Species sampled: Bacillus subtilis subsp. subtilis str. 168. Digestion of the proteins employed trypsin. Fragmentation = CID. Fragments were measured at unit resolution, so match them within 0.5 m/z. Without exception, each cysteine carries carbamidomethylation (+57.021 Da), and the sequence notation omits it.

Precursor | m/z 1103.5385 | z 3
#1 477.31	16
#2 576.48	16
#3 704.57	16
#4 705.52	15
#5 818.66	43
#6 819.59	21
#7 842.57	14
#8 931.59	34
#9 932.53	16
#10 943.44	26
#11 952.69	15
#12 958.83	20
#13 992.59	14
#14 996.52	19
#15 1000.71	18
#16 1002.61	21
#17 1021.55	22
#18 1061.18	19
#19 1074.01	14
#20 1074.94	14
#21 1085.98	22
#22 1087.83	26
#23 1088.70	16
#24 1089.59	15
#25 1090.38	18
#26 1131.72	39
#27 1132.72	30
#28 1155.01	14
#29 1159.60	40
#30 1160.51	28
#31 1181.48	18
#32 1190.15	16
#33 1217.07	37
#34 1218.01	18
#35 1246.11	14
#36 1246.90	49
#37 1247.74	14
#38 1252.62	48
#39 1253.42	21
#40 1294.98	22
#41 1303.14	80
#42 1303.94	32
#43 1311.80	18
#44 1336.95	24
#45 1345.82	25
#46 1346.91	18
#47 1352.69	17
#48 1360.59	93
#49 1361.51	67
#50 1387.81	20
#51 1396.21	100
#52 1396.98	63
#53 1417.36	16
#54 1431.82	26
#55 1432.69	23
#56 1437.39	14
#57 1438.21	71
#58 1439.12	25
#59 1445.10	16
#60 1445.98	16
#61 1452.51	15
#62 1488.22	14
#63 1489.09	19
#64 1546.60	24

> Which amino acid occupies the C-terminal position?
Arginine, symbol R.

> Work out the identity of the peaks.
1360.59 [y(25) 2+], 1303.14 [b(25) 2+ or y(24) 2+], 1252.62 [y(23) 2+], 818.66 [y(7)], 1159.60 [y(21) 2+], 1131.72 [y(10)], 1217.07 [y(22) 2+], 931.59 [y(8)], 1132.72 [y(10) isotope], 943.44 [y(17) 2+], 1345.82 [y(12)], 819.59 [y(7) isotope], 1002.61 [y(9)], 1000.71 [y(18) 2+], 1346.91 [y(12) isotope], 704.57 [y(6)], 477.31 [y(4)], 932.53 [y(8) isotope], 576.48 [y(5)], 1246.11 [b(24) 2+], 1488.22 [y(28) 2+]

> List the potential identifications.
1. FADNAADTADIGFDAQLKVVDEAINQVSSQR: 0.99